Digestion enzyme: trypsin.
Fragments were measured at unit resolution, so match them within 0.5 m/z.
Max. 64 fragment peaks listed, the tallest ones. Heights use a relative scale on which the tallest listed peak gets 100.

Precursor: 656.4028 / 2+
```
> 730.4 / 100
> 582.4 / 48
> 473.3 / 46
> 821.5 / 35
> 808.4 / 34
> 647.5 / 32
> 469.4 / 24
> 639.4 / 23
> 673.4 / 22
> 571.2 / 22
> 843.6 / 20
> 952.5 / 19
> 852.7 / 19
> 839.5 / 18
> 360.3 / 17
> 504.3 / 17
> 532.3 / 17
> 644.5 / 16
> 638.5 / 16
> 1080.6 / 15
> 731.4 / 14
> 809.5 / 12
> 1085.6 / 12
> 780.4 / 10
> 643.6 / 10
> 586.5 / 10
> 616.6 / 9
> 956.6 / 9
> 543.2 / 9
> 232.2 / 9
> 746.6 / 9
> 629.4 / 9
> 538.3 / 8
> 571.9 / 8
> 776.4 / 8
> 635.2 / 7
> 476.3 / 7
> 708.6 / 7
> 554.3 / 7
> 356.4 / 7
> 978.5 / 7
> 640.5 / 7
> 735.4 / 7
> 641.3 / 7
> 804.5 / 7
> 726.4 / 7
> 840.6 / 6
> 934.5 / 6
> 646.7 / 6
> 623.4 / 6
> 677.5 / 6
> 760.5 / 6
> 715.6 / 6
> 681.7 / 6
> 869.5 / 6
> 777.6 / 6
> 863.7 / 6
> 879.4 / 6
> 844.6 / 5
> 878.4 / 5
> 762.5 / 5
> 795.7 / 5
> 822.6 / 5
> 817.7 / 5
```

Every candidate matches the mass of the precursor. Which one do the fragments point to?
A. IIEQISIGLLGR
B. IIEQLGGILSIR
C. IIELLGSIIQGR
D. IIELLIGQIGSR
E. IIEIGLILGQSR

Answer: C

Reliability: almost certain
Fragment assignments: 730.4 y7, 582.4 b5, 473.3 y4, 821.5 b8-H2O, 647.5 prec-H2O^2, 469.4 b4, 639.4 b6, 673.4 y6, 843.6 y8, 952.5 b9, 839.5 b8, 360.3 y3, 1080.6 b10, 731.4 y7+i, 1085.6 y10, 586.5 y5, 956.6 y9, 232.2 y2, 708.6 b7-H2O, 554.3 a5, 356.4 b3, 640.5 b6+i, 726.4 b7, 840.6 b8+i, 844.6 y8+i, 822.6 b8-H2O+i